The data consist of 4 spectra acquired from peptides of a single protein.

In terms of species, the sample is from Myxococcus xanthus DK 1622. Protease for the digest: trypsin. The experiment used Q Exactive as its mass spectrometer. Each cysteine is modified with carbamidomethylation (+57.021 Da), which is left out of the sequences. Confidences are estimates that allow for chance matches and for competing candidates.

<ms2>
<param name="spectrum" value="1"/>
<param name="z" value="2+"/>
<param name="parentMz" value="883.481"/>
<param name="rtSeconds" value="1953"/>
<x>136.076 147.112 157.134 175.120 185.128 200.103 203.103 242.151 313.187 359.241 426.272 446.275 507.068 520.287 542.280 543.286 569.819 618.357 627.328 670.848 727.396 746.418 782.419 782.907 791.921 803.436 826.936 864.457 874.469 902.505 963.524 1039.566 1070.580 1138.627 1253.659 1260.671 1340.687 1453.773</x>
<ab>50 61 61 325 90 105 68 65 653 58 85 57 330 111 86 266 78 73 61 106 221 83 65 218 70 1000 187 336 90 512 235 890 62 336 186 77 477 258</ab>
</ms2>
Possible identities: {"IAQLSDVHVGQATSALR": "confident, 99%"}
Interpreted peaks:
ion	m/z
a2	157.134
y1	175.120
b2	185.128
internal AQ	200.103
internal QL	242.151
b3	313.187
y3	359.241
b4	426.272
y4	446.275
y10++	520.287
y11++	569.819
y6	618.357
y12++	627.328
y13++	670.848
b7	727.396
y7	746.418
y15-H2O++	782.419
y15-NH3++	782.907
y8	803.436
y16++	826.936
b8	864.457
parent-H2O++	874.469
y9	902.505
b9	963.524
y10	1039.566
y11	1138.627
y12	1253.659
y13	1340.687
y14	1453.773

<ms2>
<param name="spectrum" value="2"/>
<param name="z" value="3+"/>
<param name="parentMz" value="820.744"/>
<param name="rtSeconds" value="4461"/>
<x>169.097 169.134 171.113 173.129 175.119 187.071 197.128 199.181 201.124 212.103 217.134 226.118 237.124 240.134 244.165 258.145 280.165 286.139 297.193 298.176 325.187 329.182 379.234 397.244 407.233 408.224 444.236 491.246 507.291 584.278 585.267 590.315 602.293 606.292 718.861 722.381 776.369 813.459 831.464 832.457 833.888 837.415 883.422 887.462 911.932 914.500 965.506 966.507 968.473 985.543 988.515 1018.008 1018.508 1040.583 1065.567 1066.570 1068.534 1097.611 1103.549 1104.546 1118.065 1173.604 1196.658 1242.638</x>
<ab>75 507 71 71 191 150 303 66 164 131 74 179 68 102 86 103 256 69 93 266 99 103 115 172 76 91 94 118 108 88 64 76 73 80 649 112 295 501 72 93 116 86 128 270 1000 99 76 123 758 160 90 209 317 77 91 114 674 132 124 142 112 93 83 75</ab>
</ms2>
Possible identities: {"GAPVTVLGVDDGLTGRDDVEATFR": "probable, 90%"}
Interpreted peaks:
ion	m/z
internal AP	169.097
internal PV-CO	169.134
internal LG	171.113
internal VT-CO	173.129
y1	175.119
internal PV	197.128
internal VT	201.124
b3	226.118
internal PVT-H2O	280.165
internal DGL	286.139
a4	297.193
internal PVT	298.176
b4	325.187
internal GLTG	329.182
internal PVTV	397.244
b5-H2O	408.224
b6-H2O	507.291
y5-NH3	606.292
y13++	718.861
y6	722.381
y14++	776.369
y15++	833.888
y7	837.415
y16++	883.422
y17++	911.932
y18++	968.473
y19++	1018.008
y19++ 13C	1018.508
y20++	1068.534
y21++	1118.065

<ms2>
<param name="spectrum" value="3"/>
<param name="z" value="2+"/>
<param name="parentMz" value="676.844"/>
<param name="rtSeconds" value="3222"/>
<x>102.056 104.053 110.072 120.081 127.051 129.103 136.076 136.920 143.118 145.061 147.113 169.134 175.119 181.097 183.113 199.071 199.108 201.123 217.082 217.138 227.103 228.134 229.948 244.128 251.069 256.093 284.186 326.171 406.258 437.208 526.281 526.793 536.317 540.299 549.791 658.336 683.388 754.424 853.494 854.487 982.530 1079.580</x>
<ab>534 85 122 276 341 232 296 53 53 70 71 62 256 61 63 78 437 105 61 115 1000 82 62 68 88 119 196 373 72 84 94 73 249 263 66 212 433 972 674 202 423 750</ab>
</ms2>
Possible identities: {"GSEPEVAFFTLR": "confident, 99%"}
Interpreted peaks:
ion	m/z
immonium E	102.056
immonium F	120.081
b2-H2O	127.051
b2	145.061
y1	175.119
internal SE-H2O	199.071
internal EP-CO	199.108
internal SE	217.082
internal EP	227.103
b3-H2O	256.093
internal PEV	326.171
y4	536.317
y9++	540.299
y5	683.388
y6	754.424
y7	853.494
y8	982.530
y9	1079.580

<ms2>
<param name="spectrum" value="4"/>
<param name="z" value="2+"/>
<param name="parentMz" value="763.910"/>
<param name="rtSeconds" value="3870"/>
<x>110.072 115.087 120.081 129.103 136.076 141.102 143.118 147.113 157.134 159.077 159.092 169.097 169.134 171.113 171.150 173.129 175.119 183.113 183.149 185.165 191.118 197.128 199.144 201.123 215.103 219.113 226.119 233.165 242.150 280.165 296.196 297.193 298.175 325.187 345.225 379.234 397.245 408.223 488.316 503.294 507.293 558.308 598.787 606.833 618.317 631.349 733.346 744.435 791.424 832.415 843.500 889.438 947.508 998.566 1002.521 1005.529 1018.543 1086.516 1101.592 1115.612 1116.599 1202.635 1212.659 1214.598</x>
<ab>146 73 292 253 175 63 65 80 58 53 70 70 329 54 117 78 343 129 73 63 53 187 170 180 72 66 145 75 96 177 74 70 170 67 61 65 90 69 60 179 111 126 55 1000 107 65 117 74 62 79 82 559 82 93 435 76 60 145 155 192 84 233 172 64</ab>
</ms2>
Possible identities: {"GAPVTVLGVDDGLTGR": "confident, 99%"}
Interpreted peaks:
ion	m/z
y1	175.119
b3	226.119
internal PVT-H2O	280.165
a4	297.193
internal PVT	298.175
b4	325.187
internal PVTV	397.245
b5-H2O	408.223
y5	503.294
b6-H2O	507.293
y6	618.317
y7	733.346
y8	832.415
y9	889.438
y10	1002.521
y11	1101.592
y12	1202.635

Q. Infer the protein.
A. Ser/Thr protein phosphatase family protein (MXAN_6972, Q1CWY6).

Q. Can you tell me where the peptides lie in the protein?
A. IAQLSDVHVGQATSALR (74-90), GAPVTVLGVDDGLTGR (173-188), GAPVTVLGVDDGLTGRDDVEATFR (173-196), GSEPEVAFFTLR (282-293).

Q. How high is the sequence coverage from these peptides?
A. Sequence coverage is 18% (53 of 300 residues).